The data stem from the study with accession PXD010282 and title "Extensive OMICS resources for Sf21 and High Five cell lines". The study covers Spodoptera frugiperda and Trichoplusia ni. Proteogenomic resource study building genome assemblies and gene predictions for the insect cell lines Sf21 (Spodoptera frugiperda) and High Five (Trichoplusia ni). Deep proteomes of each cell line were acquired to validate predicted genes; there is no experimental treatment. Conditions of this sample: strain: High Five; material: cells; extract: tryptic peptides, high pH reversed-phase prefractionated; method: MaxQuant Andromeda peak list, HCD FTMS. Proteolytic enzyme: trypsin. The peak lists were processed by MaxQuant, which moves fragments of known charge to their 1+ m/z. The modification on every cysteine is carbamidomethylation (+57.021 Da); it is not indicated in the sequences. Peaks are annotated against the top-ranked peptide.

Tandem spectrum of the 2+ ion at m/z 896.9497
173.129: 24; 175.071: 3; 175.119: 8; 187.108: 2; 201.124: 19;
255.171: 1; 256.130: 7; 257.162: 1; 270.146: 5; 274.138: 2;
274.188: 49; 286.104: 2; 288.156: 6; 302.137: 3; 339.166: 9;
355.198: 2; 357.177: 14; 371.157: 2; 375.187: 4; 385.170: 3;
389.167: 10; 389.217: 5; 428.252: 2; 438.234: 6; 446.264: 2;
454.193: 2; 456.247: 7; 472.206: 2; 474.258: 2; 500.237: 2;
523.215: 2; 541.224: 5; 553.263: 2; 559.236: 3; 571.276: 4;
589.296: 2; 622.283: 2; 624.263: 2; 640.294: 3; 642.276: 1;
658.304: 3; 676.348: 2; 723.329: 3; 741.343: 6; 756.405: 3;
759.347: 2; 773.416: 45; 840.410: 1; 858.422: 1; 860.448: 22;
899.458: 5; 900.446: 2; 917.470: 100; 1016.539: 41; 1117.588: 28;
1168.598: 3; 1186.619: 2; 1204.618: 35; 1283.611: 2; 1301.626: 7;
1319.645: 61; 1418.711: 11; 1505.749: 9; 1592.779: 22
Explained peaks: {"y1 +R": 175.119, "y2 +V": 274.188, "y3 +D": 389.217, "y7": 773.416, "y8 +S": 860.448, "y9 +G": 917.470, "y10 +V": 1016.539, "y11 +T": 1117.588, "y12 +S": 1204.618, "y13 +D": 1319.645, "y14 +V": 1418.711, "y15 +S": 1505.749, "y16 +S": 1592.779, "b2 +TV": 201.124, "b3 +S": 288.156, "b4 +S": 375.187, "b5 +V": 474.258, "y2-NH3": 257.162, "y9-H2O": 899.458, "y9-NH3": 900.446, "y12-H2O": 1186.619, "y13-H2O": 1301.626, "b3-H2O": 270.146, "b4-H2O": 357.177, "b5-H2O": 456.247, "b6-H2O": 571.276, "b7-H2O": 658.304, "b8-H2O": 759.347, "b9-H2O": 858.422, "a2": 173.129, "a5": 446.264, "internal SS": 175.071, "internal VS": 187.108, "internal VSS-H2O": 256.130, "internal VSS": 274.138, "internal SVD": 302.137, "internal SSVD": 389.167, "internal PSSID": 500.237}
Peptide matches:
1) TVSSVDSTVGSPSSIDVR	firm
PTMs: none | Share of listed intensity explained: 89% | Cleavages seen: 13 of 17 | Protein: Uncharacterized protein LOC113503390 (LOC113503390, A0A7E5WL96) | Location: 2030-2047 | Organism: Trichoplusia ni | Stretches of unproven order: T1-V2, P12-I15